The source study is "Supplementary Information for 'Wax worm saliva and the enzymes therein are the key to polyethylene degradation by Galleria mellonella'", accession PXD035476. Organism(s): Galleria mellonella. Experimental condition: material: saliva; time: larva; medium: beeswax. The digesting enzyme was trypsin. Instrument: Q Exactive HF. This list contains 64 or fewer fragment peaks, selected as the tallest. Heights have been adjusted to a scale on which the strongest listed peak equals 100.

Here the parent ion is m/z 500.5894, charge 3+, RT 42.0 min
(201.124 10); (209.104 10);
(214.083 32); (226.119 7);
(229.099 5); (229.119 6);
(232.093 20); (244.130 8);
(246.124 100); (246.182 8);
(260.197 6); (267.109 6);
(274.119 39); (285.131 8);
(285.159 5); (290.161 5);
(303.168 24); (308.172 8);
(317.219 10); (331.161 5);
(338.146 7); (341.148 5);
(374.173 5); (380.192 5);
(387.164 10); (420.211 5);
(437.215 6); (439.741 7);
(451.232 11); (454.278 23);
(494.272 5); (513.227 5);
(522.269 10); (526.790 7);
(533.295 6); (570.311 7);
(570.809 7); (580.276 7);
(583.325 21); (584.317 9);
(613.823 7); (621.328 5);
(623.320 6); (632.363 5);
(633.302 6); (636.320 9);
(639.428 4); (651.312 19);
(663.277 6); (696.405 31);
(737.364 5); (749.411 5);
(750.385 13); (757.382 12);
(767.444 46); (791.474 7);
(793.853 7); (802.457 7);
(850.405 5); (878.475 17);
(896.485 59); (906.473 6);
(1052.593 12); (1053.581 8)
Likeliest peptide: SWSSGVEALEHAVK - 0.99
Calculated monoisotopic mass: 1498.7416 Da
Fragment ions:
201.12: VE-CO internal
209.10: HA internal
214.08: SSG-H2O internal
226.12: SGV-H2O internal
229.12: VE internal
232.09: SSG internal
244.13: SGV internal
246.12: a2
246.18: y2
267.11: EH internal
274.12: b2
308.17: HAV internal
317.22: y3
331.16: SSGV internal
338.15: EHA internal
380.19: LEH internal
437.22: EHAV internal
439.74: y8-H2O^2+
451.23: ALEH internal
454.28: y4
526.79: y10^2+
570.31: y11^2+
570.81: y11^2+ 13C
583.33: y5
613.82: y12^2+
696.41: y6
750.39: p^2+
767.44: y7
878.48: y8-H2O
896.49: y8